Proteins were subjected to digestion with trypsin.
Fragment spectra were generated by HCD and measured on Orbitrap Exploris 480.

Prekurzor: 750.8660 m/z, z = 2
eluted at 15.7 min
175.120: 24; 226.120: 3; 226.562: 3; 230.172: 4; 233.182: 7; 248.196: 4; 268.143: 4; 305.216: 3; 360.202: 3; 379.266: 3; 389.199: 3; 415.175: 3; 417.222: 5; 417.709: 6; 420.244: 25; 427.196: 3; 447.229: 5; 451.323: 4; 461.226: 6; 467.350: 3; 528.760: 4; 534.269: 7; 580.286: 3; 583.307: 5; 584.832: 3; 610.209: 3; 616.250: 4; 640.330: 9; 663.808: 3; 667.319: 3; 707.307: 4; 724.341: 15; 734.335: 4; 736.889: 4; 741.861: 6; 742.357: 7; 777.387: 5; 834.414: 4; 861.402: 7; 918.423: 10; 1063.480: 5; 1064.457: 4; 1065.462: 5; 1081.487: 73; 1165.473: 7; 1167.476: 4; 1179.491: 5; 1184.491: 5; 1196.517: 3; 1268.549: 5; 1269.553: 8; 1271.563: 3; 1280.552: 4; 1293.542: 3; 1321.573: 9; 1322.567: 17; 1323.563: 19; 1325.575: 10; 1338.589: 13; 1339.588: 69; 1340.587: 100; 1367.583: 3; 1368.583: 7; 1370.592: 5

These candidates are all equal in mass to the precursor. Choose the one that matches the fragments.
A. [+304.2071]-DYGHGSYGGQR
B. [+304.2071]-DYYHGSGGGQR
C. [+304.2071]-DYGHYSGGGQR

[+304.2071]-DYGHGSYGGQR, choice A. A count of matched b and y ions gives 17 for A, 8 for B and 12 for C.

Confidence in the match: near certain, 99%
Fragment matches: 175.120 = y1; 360.202 = y3; 417.222 = y4; 580.286 = y5; 667.319 = y6; 724.341 = y7; 861.402 = y8; 918.423 = y9; 1081.487 = y10; 420.244 = b1; 583.307 = b2; 640.330 = b3; 777.387 = b4; 834.414 = b5; 417.709 = b5^2; 461.226 = b6^2; 663.808 = b10^2; 1063.480 = y10-H2O; 1064.457 = y10-NH3; 741.861 = p-H2O^2; 742.357 = p-NH3^2; 415.175 = int. YGHG; 305.216 = tag ion; 1065.462 = y10-NH3 iso1